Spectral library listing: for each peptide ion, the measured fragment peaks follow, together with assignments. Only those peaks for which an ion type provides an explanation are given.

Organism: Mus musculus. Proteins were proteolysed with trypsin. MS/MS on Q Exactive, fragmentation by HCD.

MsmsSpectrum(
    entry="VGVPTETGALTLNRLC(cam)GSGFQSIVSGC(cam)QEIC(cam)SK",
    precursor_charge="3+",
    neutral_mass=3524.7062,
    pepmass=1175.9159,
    peaks={1090.860: (1.00, "y30³⁺"), 1167.516: (0.85, "y10"), 1635.786: (0.85, "y30²⁺"), 1068.446: (0.84, "y9"), 1421.689: (0.48, "y26²⁺"), 1472.234: (0.42, "y27²⁺"), 1301.124: (0.42, "y23²⁺"), 394.177: (0.40, "y3"), 1587.761: (0.38, "y29²⁺ isotope"), 1357.666: (0.37, "y24²⁺"), 1367.632: (0.35, "y12"), 981.411: (0.33, "y8"), 1536.757: (0.25, "y28²⁺"), 1280.594: (0.21, "y11"), 328.150: (0.21, "int(PTE)"), 507.262: (0.17, "y4"), 1587.259: (0.17, "y29²⁺"), 310.140: (0.17, "y5-NH3²⁺"), 1194.052: (0.16, "y21²⁺"), 1393.172: (0.14, "y25²⁺"), 1627.291: (0.12, "y30-NH3²⁺"), 557.259: (0.12, "int(PTETGA)"), 256.166: (0.11, "b3"), 429.198: (0.11, "int(PTET)"), 1495.705: (0.11, "y13"), 1123.572: (0.10, "b22²⁺")}
)
Posterior probability: 99%

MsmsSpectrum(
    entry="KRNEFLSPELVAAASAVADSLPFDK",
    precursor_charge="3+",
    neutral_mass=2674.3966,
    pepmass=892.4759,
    peaks={506.263: (1.00, "y4"), 1149.581: (0.70, "y11"), 692.883: (0.62, "b12²⁺"), 1220.619: (0.60, "y12"), 991.513: (0.58, "y9"), 657.369: (0.50, "b11²⁺"), 728.401: (0.50, "b13²⁺"), 763.921: (0.41, "b14²⁺"), 607.832: (0.39, "b10²⁺"), 1062.555: (0.39, "y10"), 1291.652: (0.36, "y13"), 821.405: (0.33, "y7"), 227.103: (0.31, "int(PE)"), 1362.694: (0.30, "y14"), 807.439: (0.23, "b15²⁺"), 833.950: (0.23, "b16-H2O²⁺"), 551.292: (0.21, "b9²⁺"), 706.385: (0.20, "y6"), 875.469: (0.19, "b7"), 340.188: (0.19, "int(PEL)"), 213.160: (0.18, "int(LV)"), 798.929: (0.17, "b15-NH3²⁺"), 788.429: (0.16, "b6"), 798.431: (0.15, "b15-H2O²⁺"), 1101.554: (0.15, "b9"), 852.451: (0.08, "y17²⁺")}
)
Posterior probability: 99%